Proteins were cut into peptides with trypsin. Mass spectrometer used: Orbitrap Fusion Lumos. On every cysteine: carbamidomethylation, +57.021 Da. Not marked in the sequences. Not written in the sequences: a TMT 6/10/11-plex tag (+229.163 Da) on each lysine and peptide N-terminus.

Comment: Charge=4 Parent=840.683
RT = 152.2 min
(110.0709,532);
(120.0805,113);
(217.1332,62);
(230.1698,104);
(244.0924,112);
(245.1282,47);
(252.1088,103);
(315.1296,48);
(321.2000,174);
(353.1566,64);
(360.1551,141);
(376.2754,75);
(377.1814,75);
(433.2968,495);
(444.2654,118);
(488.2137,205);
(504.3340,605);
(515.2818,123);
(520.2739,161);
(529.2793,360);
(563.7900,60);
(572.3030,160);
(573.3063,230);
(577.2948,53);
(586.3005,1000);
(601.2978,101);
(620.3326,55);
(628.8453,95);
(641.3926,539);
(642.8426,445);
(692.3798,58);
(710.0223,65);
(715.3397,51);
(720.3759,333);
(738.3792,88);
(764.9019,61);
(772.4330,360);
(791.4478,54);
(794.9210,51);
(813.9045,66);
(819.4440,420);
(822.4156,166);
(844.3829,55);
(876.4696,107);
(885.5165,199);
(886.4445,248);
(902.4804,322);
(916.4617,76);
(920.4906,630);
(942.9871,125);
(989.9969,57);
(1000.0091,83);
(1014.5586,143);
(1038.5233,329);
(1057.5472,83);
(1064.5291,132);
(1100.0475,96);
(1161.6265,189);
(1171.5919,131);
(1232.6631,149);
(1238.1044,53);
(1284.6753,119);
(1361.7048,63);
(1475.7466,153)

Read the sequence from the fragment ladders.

Neutral precursor mass: 3358.703 Da, from m/z 840.683 at charge 4+.

In the y series, reading runs from the C-terminus and begins at water plus a proton (19.018):
y1 376.2754: +357.2576 = K(+229.16)
y2 433.2968: +57.0214 = G
y3 504.3340: +71.0372 = A
y4 641.3926: +137.0586 = H
y5 772.4330: +131.0404 = M
y6 885.5165: +113.0835 = L/I
y7 1014.5586: +129.0421 = E
y8 1161.6265: +147.0679 = F
y9 1232.6631: +71.0366 = A
y10 1361.7048: +129.0417 = E
y11 1475.7466: +114.0418 = N
From the final y ion to the full peptide (MH+): 1883.96 = a gap, not read here

b series, reading in from the N-terminus, initial value a proton (1.007):
b2 444.2654: +443.2581 = maybe D + V, after taking off the terminal +229.16; order not shown
b3 573.3063: +129.0409 = E
b4 720.3759: +147.0696 = F
b5 819.4440: +99.0681 = V
b6 920.4906: +101.0466 = T
b7 1057.5472: +137.0566 = H
b8 1171.5919: +114.0447 = N
b9 1284.6753: +113.0834 = L/I

b 1284.6753 plus y 1475.7466 differs from the neutral mass plus two protons by 600.30 = a gap, not read here

Putting the steps together: (443.2581 Da)EFVTHNL(600.30 Da)NEAFELMHAGK. This is not a full sequence. Any L could be I.

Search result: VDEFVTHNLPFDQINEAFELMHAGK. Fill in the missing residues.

The gap of 443.2581 is [TMT6plex]-VD, calculated 443.258.
The gap of 600.30 is PFDQI, calculated 600.291.
Total: 3358.706 Da calculated, 3358.703 Da from the precursor.

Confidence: 99%
Fragment assignments: immonium H 110.0709 | immonium F 120.0805 | PF-CO internal 217.1332 | intact tag 230.1698 | DQ internal 244.0924 | PF internal 245.1282 | HN internal 252.1088 | NEA internal 315.1296 | y(4)++ 321.2000 | THN internal 353.1566 | PFD internal 360.1551 | y(1) 376.2754 | y(2) 433.2968 | b(2) 444.2654 | PFDQ internal 488.2137 | y(3) 504.3340 | b(7)-H2O++ 520.2739 | b(7)++ 529.2793 | b(3) 573.3063 | b(8)-H2O++ 577.2948 | b(8)++ 586.3005 | PFDQI internal 601.2978 | y(4) 641.3926 | b(9)++ 642.8426 | a(4) 692.3798 | PFDQIN internal 715.3397 | b(4) 720.3759 | y(11)++ 738.3792 | b(11)++ 764.9019 | y(5) 772.4330 | a(5) 791.4478 | y(12)++ 794.9210 | b(12)-NH3++ 813.9045 | b(5) 819.4440 | b(12)++ 822.4156 | y(6) 885.5165 | b(13)++ 886.4445 | b(6)-H2O 902.4804 | y(14)++ 916.4617 | b(6) 920.4906 | b(14)++ 942.9871 | y(15)++ 989.9969 | b(15)++ 1000.0091 | y(7) 1014.5586 | y(16)++ 1038.5233 | b(7) 1057.5472 | b(16)++ 1064.5291 | b(17)++ 1100.0475 | y(8) 1161.6265 | b(8) 1171.5919 | y(9) 1232.6631 | b(19)++ 1238.1044 | b(9) 1284.6753 | y(10) 1361.7048 | y(11) 1475.7466